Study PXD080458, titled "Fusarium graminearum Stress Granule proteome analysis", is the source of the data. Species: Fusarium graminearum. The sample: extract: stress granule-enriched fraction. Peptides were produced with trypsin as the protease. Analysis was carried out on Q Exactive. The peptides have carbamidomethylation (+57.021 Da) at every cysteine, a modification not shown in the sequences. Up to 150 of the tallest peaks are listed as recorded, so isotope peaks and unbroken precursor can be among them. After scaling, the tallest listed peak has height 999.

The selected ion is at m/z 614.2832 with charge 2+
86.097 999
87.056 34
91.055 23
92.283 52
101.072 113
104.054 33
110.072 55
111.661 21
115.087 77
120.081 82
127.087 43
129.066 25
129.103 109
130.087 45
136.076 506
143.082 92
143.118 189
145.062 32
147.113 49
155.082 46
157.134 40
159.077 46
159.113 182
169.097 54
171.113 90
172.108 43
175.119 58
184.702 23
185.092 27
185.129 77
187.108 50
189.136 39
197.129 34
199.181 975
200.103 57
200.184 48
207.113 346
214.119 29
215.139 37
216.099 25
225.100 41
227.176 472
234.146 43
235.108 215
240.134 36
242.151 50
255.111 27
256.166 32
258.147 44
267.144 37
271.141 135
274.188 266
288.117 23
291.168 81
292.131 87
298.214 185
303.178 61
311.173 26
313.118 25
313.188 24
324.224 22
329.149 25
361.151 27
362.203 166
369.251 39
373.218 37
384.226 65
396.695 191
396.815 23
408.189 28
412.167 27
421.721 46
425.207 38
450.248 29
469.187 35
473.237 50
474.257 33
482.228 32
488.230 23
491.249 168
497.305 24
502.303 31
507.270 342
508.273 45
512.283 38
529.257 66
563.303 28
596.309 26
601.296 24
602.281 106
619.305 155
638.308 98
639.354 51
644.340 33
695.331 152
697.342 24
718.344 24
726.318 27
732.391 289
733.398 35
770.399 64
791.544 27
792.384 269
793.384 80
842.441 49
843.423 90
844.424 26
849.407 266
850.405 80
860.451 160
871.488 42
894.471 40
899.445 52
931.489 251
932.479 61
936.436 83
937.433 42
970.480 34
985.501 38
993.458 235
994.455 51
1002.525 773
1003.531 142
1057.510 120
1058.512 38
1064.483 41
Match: YAGSGPGMGFGGR[+14.0157]
Probability: 0.85
Modified residues: methylation on R13 | Source protein: RRM domain-containing protein (FUG_LOCUS350155, A0A4E9DLV3) | Protein positions: 168-180 | Protein's organism: Gibberella zeae
Fragment ions: 136.08 -> imm(Y), 207.11 -> a2, 507.27 -> y5, 792.38 -> y8, 849.41 -> y9, 993.46 -> y11, 235.11 -> b2, 396.70 -> y8²⁺, 695.33 -> y7, 638.31 -> y6, 292.13 -> b3, 936.44 -> y10, 120.08 -> imm(F), 850.41 -> y9 iso1, 793.38 -> y8 iso1, 303.18 -> y3, 994.46 -> y11 iso1, 508.27 -> y5 iso1, 172.11 -> y1-NH3, 937.43 -> y10 iso1, 189.14 -> y1, 425.21 -> y9²⁺, 104.05 -> imm(M), 450.25 -> y4, 361.15 -> b4-H2O, 216.10 -> internal AGS, 488.23 -> y11-H2O²⁺